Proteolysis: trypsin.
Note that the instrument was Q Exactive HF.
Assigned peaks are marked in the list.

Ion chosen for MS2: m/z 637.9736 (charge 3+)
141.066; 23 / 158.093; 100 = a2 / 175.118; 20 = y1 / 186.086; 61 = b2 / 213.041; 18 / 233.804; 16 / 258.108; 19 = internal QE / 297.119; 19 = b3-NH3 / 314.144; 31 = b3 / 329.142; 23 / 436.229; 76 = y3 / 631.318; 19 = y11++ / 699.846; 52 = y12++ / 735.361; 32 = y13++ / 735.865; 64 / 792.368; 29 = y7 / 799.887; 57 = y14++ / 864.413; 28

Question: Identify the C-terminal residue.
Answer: Arginine, written R.

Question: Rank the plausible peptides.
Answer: NAQEAHEAIRPSGDNFR
Estimated confidence: very high, 99%

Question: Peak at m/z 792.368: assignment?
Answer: The peak at m/z 792.368 is assigned to y7, which represents the last 7 residues (PSGDNFR), charge 1+.

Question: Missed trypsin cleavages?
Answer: Missed sites: 0.

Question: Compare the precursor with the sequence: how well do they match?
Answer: The calculated m/z equals 637.9734; accordingly, the error equals +0.3 ppm.

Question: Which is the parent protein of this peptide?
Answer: Type I DNA topoisomerase (topA, A0ACD4B3D9, Microbacterium maritypicum), residues 361 to 377 (not unique: other genes encoding it, 1).